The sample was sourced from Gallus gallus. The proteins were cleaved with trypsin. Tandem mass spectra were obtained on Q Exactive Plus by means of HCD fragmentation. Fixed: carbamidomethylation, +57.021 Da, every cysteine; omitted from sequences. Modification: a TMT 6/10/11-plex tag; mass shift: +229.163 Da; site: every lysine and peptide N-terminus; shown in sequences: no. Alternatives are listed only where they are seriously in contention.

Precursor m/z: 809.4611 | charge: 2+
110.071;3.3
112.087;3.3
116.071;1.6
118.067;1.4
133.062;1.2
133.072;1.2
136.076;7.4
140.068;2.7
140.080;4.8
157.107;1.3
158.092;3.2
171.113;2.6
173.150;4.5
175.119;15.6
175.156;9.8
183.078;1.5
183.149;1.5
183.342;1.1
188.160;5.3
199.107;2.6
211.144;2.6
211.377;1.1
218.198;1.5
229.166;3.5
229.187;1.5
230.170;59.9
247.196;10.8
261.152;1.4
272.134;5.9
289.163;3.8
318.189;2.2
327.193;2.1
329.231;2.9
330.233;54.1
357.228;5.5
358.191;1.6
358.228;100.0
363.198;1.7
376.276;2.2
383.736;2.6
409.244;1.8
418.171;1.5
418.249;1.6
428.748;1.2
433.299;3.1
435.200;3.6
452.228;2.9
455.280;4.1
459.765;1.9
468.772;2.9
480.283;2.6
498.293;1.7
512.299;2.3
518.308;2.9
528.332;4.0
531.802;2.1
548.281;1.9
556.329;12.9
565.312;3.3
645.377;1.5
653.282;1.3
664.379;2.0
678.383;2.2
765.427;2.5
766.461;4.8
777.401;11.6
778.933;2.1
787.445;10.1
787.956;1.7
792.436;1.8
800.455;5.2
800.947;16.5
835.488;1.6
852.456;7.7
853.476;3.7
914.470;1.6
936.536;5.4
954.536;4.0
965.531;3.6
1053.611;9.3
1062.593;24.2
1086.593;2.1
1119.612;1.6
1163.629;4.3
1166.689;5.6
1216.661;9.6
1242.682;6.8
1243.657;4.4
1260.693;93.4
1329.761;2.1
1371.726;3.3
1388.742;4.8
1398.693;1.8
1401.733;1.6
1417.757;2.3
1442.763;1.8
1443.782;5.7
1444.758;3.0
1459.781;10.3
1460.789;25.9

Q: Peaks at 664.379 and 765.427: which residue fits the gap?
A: The observed gap, 101.048, agrees with the residue mass of threonine (T), 101.048.

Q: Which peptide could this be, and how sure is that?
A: QPTPLSTVLYNR [confident]

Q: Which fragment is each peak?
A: b1 = 358.228; y11 = 1260.693; whole tag = 230.170; a1 = 330.233; y9 = 1062.593; precursor-NH3(2+) = 800.947; y1 = 175.119; b3 = 556.329; b8 = 1053.611; y7 = 852.456; immonium Y = 136.076; y11-H2O = 1242.682; y2-NH3 = 272.134; b11 = 1443.782; b9 = 1166.689; b7-H2O = 936.536; precursor-H2O(2+) = 800.455; b5 = 766.461; y11-NH3 = 1243.657; y10 = 1163.629; b2 = 455.280; b7 = 954.536; a3 = 528.332; y2 = 289.163; y3-NH3 = 435.200; y8 = 965.531; y4 = 565.312; immonium R-NH3 = 112.087; y1-NH3 = 158.092; y3 = 452.228; internal PT-CO = 171.113; internal PT = 199.107; internal PL = 211.144; y6 = 765.427; b10 = 1329.761; y9(2+) = 531.802; y5 = 664.379; y4-NH3 = 548.281; internal PTPL = 409.244; internal PLSTV = 498.293; b6-H2O = 835.488; internal PL-CO = 183.149; y1-H2O = 157.107

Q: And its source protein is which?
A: NudC domain-containing protein 1 (NUDCD1, A0A8V0XVA3), residues 628 to 639.

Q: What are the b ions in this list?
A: b1, b2, b3, b5, b7, b8, b9, b10 and b11.

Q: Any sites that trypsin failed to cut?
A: No.